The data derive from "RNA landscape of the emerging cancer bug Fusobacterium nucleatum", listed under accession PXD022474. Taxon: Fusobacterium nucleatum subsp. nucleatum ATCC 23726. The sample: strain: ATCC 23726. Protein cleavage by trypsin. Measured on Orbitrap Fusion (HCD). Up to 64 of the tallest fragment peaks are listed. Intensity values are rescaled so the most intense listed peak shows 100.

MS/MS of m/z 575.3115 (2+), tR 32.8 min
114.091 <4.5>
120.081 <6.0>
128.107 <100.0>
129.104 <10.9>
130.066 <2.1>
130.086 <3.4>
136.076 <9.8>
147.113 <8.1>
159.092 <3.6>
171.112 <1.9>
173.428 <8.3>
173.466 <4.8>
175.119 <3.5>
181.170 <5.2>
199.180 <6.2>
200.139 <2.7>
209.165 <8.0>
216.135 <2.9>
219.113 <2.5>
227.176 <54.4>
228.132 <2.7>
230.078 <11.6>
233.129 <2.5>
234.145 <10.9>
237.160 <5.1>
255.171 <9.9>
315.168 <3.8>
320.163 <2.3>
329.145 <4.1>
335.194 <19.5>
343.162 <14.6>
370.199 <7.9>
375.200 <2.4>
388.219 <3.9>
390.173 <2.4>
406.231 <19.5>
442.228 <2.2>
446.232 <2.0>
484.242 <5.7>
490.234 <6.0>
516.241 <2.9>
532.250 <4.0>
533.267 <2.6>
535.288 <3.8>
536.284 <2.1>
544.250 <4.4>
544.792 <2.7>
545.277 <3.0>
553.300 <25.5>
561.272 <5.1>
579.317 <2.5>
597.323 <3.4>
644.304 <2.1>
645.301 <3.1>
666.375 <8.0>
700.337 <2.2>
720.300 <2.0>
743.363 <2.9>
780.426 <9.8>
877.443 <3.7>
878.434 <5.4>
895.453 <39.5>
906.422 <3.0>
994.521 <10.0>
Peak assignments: y1 (147.113), y2 (234.145), y3 (335.194), y4 (406.231), y5 (553.300), y6 (666.375), y7 (780.426), y8 (895.453), y9 (994.521), b2 (255.171), b3 (370.199), b4 (484.242), b5 (597.323), y1-17 (130.086), y2-18 (216.135), y4-18 (388.219), y5-18 (535.288), y8-18 (877.443), y8-17 (878.434), b2-18 (237.160), b5-18 (579.317), a1 (128.107), a2 (227.176), NI-28 internal (200.139), FA internal (219.113), NI internal (228.132), DN internal (230.078), FAT internal (320.163), VDN internal (329.145), DNI internal (343.162), NIF internal (375.200), VDNI internal (442.228), F immonium (120.081)
Putative IDs: {"(ac)-LVDNIFATSK": "80%", "none of these": "20%"}
Precursor neutral mass: 1148.608 Da